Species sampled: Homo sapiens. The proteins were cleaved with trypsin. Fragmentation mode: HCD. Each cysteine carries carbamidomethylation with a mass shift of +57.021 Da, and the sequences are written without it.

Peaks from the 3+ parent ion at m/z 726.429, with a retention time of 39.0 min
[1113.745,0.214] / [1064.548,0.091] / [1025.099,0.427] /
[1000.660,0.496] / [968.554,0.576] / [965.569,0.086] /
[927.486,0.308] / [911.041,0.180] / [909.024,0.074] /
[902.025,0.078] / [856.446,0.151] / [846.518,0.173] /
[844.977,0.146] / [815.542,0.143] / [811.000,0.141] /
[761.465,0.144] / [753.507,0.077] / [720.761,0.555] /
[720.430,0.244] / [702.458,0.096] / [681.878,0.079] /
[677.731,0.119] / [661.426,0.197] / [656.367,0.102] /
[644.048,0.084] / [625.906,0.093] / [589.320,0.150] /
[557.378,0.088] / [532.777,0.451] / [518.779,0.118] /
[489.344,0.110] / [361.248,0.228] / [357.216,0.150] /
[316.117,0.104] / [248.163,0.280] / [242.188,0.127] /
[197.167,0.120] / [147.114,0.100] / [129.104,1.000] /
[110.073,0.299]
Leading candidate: KLDEAVAEAHLGKLNVKLTK
Posterior probability: 0.99
Other contenders: n/a
Modifications: none; Molecular formula: C97H169N27O29; Intensity explained: 93%; From protein: Adenosylhomocysteinase (AHCY, P23526); Position in protein: 389-408; Measured neutral mass: 2176.265 Da; Residues whose order the peaks leave open: A7-E8, G12-K13, N15-V16
Peak assignments: 110.073 = H immonium; 129.104 = y1-H2O; 147.114 = y1; 242.188 = b2; 248.163 = y2; 316.117 = int(DEA); 357.216 = b3; 361.248 = y3; 489.344 = y4; 532.777 = b10++; 557.378 = y10++; 589.320 = b11++; 625.906 = y11++; 656.367 = b6; 661.426 = y12++; 681.878 = b13++; 702.458 = y6; 720.430 = precursor-H2O+++; 720.761 = precursor-NH3+++; 761.465 = y14++; 811.000 = y15++; 815.542 = y7; 844.977 = b16++; 846.518 = y16++; 856.446 = b8; 909.024 = b17++; 911.041 = y17++; 927.486 = b9; 965.569 = b18++; 968.554 = y18++; 1000.660 = y9; 1025.099 = y19++; 1064.548 = b10; 1113.745 = y10